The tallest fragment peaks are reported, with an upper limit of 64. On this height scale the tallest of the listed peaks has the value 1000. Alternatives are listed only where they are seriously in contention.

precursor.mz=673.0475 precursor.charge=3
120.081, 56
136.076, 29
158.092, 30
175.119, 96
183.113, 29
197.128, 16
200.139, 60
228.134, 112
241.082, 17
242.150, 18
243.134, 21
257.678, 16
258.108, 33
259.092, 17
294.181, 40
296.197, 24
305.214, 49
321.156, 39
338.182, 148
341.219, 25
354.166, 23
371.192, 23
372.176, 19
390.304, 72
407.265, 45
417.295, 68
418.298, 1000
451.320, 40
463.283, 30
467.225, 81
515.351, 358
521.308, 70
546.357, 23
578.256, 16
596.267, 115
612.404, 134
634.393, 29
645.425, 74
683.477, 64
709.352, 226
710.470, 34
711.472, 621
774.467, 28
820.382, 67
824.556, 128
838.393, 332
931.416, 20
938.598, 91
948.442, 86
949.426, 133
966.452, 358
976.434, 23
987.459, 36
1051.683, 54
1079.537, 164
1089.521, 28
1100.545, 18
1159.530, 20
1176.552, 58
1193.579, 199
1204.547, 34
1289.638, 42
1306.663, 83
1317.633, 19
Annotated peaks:
175.119 y1 +R
338.182 y2 +Y
467.225 y3 +E
596.267 y4 +E
709.352 y5 +L
838.393 y6 +E
966.452 y7 +Q
1079.537 y8 +L
1193.579 y9 +N
1306.663 y10 +L
418.298 b1 +[TMTpro]-L
515.351 b2 +P
612.404 b3 +P
711.472 b4 +V
824.556 b5 +L
938.598 b6 +N
1051.683 b7 +L
158.092 y1-NH3
321.156 y2-NH3
578.256 y4-H2O
820.382 y6-H2O
948.442 y7-H2O
949.426 y7-NH3
1176.552 y9-NH3
1289.638 y10-NH3
390.304 a1
683.477 a4
197.128 int. PV
200.139 int. LN-CO
228.134 int. LN
241.082 int. EE-H2O
242.150 int. LQ
243.134 int. EL
258.108 int. QE
259.092 int. EE
294.181 int. PPV
341.219 int. LNL
354.166 int. ELE-H2O
371.192 int. LQE
372.176 int. ELE
407.265 int. PPVL
521.308 int. PPVLN
634.393 int. PPVLNL
136.076 Y immonium
305.214 tag ion
Peptide call: [TMTpro]-LPPVLNLQELEEYR, almost certain
PTMs: a TMTpro tag on the N-terminus; Molecular formula: C86[13C]7H150N20[15N]2O27; Monoisotopic mass: 2016.1216 Da; Error: -0.5 ppm; Bond coverage: 13 of 13; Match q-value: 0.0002; Measured neutral mass: 2016.121 Da

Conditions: Sample from Rattus norvegicus. Conditions of this sample: material: hippocampus; time: young adult (8 weeks old at start); tmt mix: ethanol gavage and water gavage rats; fraction: 6. Cleavage enzyme: trypsin. Data were collected on Q Exactive HF.